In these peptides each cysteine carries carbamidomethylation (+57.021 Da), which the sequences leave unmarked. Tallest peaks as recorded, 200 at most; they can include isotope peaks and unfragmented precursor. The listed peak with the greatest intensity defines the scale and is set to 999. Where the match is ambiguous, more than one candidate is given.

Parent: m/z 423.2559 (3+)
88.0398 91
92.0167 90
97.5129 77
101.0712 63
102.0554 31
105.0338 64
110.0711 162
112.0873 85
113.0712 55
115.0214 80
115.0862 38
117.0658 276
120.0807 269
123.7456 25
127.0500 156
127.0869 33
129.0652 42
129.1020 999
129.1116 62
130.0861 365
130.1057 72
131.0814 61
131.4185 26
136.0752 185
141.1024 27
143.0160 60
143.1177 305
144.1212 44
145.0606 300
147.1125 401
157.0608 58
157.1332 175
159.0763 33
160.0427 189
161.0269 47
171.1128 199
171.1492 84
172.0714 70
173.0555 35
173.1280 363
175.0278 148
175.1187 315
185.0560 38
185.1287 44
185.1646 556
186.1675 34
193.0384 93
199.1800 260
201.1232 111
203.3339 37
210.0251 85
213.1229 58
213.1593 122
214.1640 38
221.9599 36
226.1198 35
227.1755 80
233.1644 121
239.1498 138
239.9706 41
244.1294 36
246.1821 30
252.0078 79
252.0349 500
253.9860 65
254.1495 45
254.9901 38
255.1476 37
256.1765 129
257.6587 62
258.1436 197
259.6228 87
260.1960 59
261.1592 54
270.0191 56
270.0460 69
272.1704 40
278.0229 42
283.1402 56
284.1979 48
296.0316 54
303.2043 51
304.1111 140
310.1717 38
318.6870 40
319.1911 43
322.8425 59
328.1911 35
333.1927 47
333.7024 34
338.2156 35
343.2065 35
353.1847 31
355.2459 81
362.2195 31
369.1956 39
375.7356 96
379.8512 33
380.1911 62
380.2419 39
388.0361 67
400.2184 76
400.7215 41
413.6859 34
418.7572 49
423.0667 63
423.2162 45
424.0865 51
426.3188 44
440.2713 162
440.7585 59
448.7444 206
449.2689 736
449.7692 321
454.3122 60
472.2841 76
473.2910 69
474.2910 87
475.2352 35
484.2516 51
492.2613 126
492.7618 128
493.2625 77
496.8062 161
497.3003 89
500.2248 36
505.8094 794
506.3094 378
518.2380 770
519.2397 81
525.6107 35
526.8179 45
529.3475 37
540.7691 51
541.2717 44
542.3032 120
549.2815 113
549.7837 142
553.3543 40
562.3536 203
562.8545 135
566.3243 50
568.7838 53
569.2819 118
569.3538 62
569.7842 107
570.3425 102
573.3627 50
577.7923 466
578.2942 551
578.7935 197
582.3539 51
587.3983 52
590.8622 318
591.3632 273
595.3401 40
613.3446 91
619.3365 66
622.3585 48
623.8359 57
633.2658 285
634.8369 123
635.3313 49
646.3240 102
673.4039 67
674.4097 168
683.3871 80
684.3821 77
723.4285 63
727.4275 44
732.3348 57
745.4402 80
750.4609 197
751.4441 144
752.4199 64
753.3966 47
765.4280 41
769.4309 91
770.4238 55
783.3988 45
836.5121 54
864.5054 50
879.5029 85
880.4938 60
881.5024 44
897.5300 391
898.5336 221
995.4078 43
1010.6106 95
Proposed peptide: SGLIFYRKGVK [near certain]
Mods: none; Calculated mass: 1266.7448 Da; Precursor mass error: +0.8 ppm; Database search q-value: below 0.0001; Species: Homo sapiens
Identified fragments: 112.0873 imm. R-NH3 | 117.0658 a2 | 120.0807 imm. F | 127.0500 b2-H2O | 129.1020 y1-H2O | 129.1116 imm. R | 130.0861 y1-NH3 | 130.1057 y1-H2O iso1 | 136.0752 imm. Y | 145.0606 b2 | 147.1125 y1 | 246.1821 y2 | 258.1436 b3 | 284.1979 internal GLI | 303.2043 y3 | 375.7356 y6++ | 440.7585 y7-NH3++ | 449.2689 y7++ | 449.7692 y7++ iso1 | 497.3003 y8-NH3++ | 505.8094 y8++ | 506.3094 y8++ iso1 | 562.3536 y9++ | 562.8545 y9++ iso1 | 582.3539 y10-NH3++ | 587.3983 y5 | 590.8622 y10++ | 591.3632 y10++ iso1 | 750.4609 y6 | 897.5300 y7 | 898.5336 y7 iso1 | 1010.6106 y8

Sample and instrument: The study covers Homo sapiens and Mus musculus. The sample was digested using trypsin. The experiment used Q Exactive as its mass spectrometer.